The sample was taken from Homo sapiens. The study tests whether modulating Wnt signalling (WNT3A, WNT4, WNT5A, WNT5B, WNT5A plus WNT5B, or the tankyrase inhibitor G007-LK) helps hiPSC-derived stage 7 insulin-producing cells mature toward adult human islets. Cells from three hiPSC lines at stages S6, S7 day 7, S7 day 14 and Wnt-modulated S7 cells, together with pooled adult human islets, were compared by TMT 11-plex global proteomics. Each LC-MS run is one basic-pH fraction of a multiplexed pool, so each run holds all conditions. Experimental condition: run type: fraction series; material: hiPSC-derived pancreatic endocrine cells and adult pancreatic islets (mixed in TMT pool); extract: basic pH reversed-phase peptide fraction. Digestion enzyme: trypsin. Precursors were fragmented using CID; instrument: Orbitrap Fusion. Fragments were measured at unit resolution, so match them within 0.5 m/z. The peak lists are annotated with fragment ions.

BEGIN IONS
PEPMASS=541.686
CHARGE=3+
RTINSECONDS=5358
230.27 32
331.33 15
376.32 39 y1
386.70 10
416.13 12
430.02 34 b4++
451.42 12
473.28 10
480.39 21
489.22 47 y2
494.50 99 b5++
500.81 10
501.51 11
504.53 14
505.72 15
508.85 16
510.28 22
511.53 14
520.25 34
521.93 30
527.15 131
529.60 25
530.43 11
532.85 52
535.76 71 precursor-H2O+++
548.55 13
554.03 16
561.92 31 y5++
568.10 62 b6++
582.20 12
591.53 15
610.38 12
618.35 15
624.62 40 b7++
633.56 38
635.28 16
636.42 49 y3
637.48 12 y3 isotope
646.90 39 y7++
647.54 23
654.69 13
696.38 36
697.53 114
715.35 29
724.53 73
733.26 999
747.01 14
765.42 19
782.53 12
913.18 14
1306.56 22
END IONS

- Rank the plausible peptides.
  (tmt)-TGLK(tmt)EFLK(tmt) (99%)

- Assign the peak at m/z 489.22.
  You are looking at y2 at m/z 489.22, which corresponds to the last 2 residues (LK), charge 1+.

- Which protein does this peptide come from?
  Apolipoprotein B-100 (APOB, P04114), residues 3156 to 3163.

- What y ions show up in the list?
  y1, y2, y3, y5 and y7.

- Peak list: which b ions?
  b4, b5, b6 and b7.